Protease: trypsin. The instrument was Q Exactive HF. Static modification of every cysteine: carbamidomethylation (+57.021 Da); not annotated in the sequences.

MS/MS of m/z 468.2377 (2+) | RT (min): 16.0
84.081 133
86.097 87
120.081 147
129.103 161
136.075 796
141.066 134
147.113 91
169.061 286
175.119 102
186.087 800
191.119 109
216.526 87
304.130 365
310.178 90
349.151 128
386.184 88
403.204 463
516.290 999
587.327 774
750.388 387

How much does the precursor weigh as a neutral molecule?
Computed: 934.461 Da. Method: (m/z − 1.00728) × 2.

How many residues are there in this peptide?
It has 8 residues.

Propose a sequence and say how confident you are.
ANYALNNR [confident, 99%]

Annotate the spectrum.
immonium L/I (86.10), immonium Y (136.08), b2-NH3 (169.06), y1 (175.12), b2 (186.09), b3 (349.15), y3 (403.20), y4 (516.29), y5 (587.33), y6 (750.39)

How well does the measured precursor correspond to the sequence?
Against the calculated m/z of 468.2383, the error is -1.3 ppm.

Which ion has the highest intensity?
The identity of the m/z 516.290 peak is y4: the last 4 residues (LNNR), charge 1+.

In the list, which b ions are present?
b2 and b3.